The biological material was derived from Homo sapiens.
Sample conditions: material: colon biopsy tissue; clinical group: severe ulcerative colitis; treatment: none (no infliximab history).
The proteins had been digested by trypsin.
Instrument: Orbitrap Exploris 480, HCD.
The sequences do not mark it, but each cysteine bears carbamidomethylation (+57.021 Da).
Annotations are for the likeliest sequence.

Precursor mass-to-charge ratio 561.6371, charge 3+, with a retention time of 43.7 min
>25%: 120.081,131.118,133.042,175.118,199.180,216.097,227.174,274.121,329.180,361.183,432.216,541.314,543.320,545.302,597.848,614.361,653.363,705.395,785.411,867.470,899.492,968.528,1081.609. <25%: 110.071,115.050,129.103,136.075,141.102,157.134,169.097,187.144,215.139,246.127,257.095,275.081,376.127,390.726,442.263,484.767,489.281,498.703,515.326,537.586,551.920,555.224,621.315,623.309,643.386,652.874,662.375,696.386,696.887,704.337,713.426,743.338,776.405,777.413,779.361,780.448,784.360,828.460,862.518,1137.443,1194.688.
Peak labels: imm. H 110.071 | imm. C(cam) 133.042 | y1+ 175.118 | internal LT-CO 187.144 | internal LL-CO 199.180 | internal LT 215.139 | internal SQ 216.097 | internal LL 227.174 | a2+ 246.127 | b2+ 274.121 | internal SQL 329.180 | internal CSQ 376.127 | y6++ 390.726 | internal SQLL 442.263 | y8++ 484.767 | y4+ 515.326 | y9++ 541.314 | y10++ 597.848 | y5+ 643.386 | y11-H2O++ 652.874 | y11-NH3++ 653.363 | y12-H2O++ 696.386 | y12-NH3++ 696.887 | y12++ 705.395 | y13-H2O++ 776.405 | y6+ 780.448 | y13++ 785.411 | y7+ 867.470 | y8+ 968.528 | y9+ 1081.609 | y10+ 1194.688
Proposed sequence: LCSQLLTSHQNLLR 0.99
Modifications: only the fixed ones; Mass error: -2.3 ppm; Explained intensity: 56%; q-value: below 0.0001; Source protein: Nesprin-1 (SYNE1, Q8NF91); Taxon: Homo sapiens; Neutral mass: 1681.889 Da